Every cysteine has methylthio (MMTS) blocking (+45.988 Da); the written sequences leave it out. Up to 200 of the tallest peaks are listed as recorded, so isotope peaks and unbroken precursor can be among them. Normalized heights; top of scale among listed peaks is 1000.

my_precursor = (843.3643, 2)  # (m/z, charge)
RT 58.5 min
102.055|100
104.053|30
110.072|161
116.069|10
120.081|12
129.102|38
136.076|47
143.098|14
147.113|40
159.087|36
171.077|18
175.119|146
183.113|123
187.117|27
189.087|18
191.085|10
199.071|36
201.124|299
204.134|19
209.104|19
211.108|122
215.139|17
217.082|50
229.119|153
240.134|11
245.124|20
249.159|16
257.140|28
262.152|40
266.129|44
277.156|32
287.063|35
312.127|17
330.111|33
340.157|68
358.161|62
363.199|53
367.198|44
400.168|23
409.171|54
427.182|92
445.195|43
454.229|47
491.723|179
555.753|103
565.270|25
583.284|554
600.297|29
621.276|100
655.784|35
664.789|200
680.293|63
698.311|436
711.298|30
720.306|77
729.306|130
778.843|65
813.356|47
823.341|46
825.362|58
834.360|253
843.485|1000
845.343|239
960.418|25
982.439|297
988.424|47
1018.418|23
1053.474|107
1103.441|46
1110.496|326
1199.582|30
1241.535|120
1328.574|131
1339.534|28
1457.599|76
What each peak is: 175.119 = y1 +R, 262.152 = y2 +S, 363.199 = y3 +T, 583.284 = y5 +GY, 698.311 = y6 +N(deam), 982.439 = y8 +HF, 491.723 = y8++, 1053.474 = y9 +A, 1110.496 = y10 +G, 555.753 = y10++, 1241.535 = y11 +M, 621.276 = y11++, 1328.574 = y12 +S, 664.789 = y12++, 729.306 = y13++ +E, 778.843 = y14++ +V, 229.119 = b2 +EV, 358.161 = b3 +E, 445.195 = b4 +S, 988.424 = b9, 1103.441 = b10 +N(deam), 245.124 = y2-NH3, 565.270 = y5-H2O, 655.784 = y12-H2O++, 720.306 = y13-H2O++, 211.108 = b2-H2O, 427.182 = b4-H2O, 823.341 = b8-H2O, 102.055 = a1, 201.124 = a2, 834.360 = precursor-H2O++, 171.077 = int(TS-H2O), 189.087 = int(TS), 199.071 = int(ES-H2O), 209.104 = int(AH), 217.082 = int(ES), 409.171 = int(GYTS), 104.053 = M immonium, 110.072 = H immonium, 120.081 = F immonium, 136.076 = Y immonium
ID: EVESMGAHFN(deam)GYTSR (confident)
Modifications: deamidation on N10 | Elemental formula: C71H104N20O26S | Theoretical neutral mass: 1684.7151 Da | Precursor mass error: -0.6 ppm | Bonds covered: 12 of 14 | Precursor neutral mass: 1684.714 Da | Order not shown by the fragments: H8-F9, G11-Y12

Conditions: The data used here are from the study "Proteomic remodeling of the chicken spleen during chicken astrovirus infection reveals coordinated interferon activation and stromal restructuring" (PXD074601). Taxonomy: Gallus gallus. The sample: strain: specific-pathogen-free White Leghorn; material: spleen; time: 4 days post-infection. Digestion was done with trypsin. The peptides were measured on Q Exactive.